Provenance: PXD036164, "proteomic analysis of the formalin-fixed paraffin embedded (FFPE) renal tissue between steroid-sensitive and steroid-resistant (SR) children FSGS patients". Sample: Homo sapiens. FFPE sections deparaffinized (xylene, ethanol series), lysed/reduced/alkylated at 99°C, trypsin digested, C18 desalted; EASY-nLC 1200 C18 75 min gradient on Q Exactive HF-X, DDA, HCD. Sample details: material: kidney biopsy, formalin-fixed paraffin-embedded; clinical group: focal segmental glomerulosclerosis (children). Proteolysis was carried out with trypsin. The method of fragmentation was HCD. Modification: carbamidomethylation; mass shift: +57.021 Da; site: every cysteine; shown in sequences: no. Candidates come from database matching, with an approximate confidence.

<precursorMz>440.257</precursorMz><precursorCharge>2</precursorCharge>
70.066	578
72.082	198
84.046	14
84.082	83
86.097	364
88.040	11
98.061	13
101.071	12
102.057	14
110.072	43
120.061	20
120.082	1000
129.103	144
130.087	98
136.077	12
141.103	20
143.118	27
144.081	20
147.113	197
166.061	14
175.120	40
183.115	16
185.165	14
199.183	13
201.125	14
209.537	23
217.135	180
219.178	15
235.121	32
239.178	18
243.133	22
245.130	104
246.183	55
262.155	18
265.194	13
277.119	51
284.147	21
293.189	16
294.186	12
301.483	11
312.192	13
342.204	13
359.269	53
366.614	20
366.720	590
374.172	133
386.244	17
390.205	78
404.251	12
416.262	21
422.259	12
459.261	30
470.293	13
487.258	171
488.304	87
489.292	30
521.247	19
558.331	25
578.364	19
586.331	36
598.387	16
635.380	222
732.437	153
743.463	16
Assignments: imm. F 120.08, y6^2 366.72, imm. P 70.07, imm. L/I 86.10, y5 635.38, imm. V 72.08, y1 147.11, a2 217.14, internal PFEL 487.26, y6 732.44, y1-H2O 129.10, internal PFE 374.17, b2 245.13, y1-NH3 130.09, y4 488.30, imm. K-NH3 84.08, internal FEL 390.21, y2 246.18, y3 359.27, internal FE 277.12, internal PFELV 586.33, b4 521.25, imm. E-H2O 84.05, imm. E 102.06, y4-H2O 470.29, internal ELV 342.20
Candidates: {"FPFELVK": "75%", "FPFEIVK": "20%"}
The I/L forms fit the peaks equally well.